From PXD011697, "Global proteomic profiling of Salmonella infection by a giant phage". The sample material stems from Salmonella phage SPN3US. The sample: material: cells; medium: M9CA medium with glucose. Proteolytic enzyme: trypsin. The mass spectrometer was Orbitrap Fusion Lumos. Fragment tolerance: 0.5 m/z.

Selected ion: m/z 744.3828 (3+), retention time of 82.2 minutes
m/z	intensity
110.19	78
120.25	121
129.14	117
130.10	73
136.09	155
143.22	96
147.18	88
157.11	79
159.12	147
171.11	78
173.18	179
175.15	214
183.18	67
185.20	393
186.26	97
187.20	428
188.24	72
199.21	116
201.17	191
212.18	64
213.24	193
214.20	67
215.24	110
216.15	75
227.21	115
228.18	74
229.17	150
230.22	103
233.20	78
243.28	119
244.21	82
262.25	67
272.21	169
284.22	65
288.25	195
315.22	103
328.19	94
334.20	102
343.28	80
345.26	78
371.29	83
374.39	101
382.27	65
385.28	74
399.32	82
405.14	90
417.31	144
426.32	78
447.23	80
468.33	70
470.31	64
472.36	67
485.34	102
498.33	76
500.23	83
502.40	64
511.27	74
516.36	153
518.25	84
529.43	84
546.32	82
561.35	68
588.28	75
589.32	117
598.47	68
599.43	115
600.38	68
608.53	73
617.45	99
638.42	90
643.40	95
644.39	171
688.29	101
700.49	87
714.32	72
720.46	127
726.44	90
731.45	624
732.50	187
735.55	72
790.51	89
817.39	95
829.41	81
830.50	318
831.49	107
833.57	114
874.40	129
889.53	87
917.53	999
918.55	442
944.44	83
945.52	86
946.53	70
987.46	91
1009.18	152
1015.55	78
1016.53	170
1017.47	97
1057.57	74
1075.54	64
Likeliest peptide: VLDW[Dioxidation]AAEGLNNVSVSQVELR
Confidence in the match: 90%
Molecular formula: C96H155N27O34; Cleavages seen: 17 of 19; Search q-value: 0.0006; Measured neutral mass: 2230.127 Da
Ion assignments: 917.53 [y8]; 731.45 [y6]; 918.55 [y8 13C]; 185.20 [a2]; 830.50 [y7]; 175.15 [y1]; 288.25 [y2]; 213.24 [b2]; 732.50 [y6 13C]; 644.39 [y5]; 1016.53 [y9]; 516.36 [y4]; 417.31 [y3]; 874.40 [b8]; 589.32 [a5]; 831.49 [y7 13C]; 688.29 [b6]; 617.45 [b5]; 1017.47 [y9 13C]; 817.39 [b7]; 328.19 [b3]; 987.46 [b9]; 518.25 [a4]; 546.32 [b4]; 157.11 [y1-18]; 498.33 [y4-18]; 1057.57 [y19-18(2+)]; 608.53 [b11(2+)]